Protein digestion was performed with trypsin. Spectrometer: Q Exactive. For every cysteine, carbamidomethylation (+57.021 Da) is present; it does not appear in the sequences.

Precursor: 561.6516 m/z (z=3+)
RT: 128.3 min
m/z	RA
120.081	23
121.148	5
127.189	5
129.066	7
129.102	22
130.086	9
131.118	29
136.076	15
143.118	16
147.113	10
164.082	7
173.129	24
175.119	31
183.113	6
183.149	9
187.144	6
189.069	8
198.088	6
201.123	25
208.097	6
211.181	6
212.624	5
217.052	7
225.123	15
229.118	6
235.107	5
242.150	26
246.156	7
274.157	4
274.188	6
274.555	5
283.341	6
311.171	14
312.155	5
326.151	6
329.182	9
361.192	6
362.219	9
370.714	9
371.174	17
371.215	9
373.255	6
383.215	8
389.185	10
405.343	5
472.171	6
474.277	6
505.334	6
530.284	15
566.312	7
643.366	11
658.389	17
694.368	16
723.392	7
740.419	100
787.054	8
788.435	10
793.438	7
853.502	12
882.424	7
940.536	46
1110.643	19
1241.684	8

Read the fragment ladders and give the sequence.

A precursor at m/z 561.6516 with charge 3+ means a neutral mass of 1681.933 Da.

For the y series, read from the C-terminus and start from water plus a proton (19.018):
y1 175.119: +156.101 = R
y2 246.156: +71.037 = A
y3 383.215: +137.059 = H
y4 530.284: +147.069 = F
y5 643.366: +113.082 = L/I
y6 740.419: +97.053 = P
y7 853.502: +113.083 = L/I
y8 940.536: +87.034 = S
y10 1110.643: +170.107 = a gap, perhaps A + V, or G + L/I
y11 1241.684: +131.041 = M
Whole peptide (MH+) minus the last y ion: 441.26 = a stretch of undetermined residues

The b series is read from the N-terminus and starts from a proton (1.007):
b2 242.150: +241.143 = a gap, perhaps L/I + Q
b3 329.182: +87.032 = S

The complement of y 1241.684 lies 113.08 from b 329.182: L/I

Result: {241.143}SLM{170.107}SLPLFHAR, incomplete where a mass is shown. Mass does not tell L from I, so L stands for either.

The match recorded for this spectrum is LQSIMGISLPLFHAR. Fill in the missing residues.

- LQ: calculated 241.143, observed 241.143
- GI: calculated 170.106, observed 170.107
Total: 1681.934 Da calculated, 1681.933 Da from the precursor.

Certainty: 0.99
Peak identities:
120.081 → Imm-F
173.129 → int SI-CO
175.119 → y(1)
183.113 → int SI-H2O
189.069 → int MG
201.123 → int SI
225.123 → b(2)-NH3
242.150 → b(2)
246.156 → y(2)
311.171 → b(3)-H2O
312.155 → b(3)-NH3
329.182 → b(3)
370.714 → y(6)(2+)
383.215 → y(3)
389.185 → int SIMG
530.284 → y(4)
566.312 → int PLFHA
643.366 → y(5)
723.392 → y(6)-NH3
740.419 → y(6)
853.502 → y(7)
940.536 → y(8)
1110.643 → y(10)
1241.684 → y(11)